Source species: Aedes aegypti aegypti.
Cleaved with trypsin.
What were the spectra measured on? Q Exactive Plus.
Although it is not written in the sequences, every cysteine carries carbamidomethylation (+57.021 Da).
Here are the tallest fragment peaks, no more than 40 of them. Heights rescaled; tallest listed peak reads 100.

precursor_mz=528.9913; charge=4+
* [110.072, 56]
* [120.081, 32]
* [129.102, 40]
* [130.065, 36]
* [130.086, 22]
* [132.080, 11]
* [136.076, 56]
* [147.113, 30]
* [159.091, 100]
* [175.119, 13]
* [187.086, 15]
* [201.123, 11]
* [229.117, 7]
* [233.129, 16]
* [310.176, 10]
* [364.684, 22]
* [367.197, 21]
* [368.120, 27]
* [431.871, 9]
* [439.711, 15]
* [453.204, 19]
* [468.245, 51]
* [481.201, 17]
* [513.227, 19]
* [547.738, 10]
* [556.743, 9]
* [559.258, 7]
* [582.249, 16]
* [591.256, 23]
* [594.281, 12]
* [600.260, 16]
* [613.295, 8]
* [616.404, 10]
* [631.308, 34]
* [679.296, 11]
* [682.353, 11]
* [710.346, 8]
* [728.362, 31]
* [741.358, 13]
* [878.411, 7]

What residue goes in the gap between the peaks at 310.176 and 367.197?
The difference is 57.021, which corresponds to glycine (G), residue mass 57.021.

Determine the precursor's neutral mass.
Using (m/z − 1.00728) × 4, the mass is 2111.936 Da.

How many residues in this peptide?
17 residues in total.

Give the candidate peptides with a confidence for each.
DDHLLFHM[Oxidation]SSWPYTGYK, very high, 99%

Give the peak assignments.
ion	m/z
imm(H)	110.07
imm(F)	120.08
y1-18	129.10
y1-17	130.09
imm(Y)	136.08
y1	147.11
imm(W)	159.09
y2	310.18
y6(2+)	364.68
y3	367.20
b3	368.12
b7(2+)	439.71
y4	468.25
b4	481.20
b8(2+)	513.23
b9-18(2+)	547.74
b9(2+)	556.74
b10-18(2+)	591.26
b10(2+)	600.26
y5-18	613.30
y5	631.31
y6-18	710.35
y6	728.36
b6	741.36
b7	878.41

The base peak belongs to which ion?
Peak m/z 159.091 -> imm(W): the immonium ion of tryptophan.

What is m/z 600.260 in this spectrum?
m/z 600.260 is b10(2+): the first 10 residues (DDHLLFHMSS), charge 2+.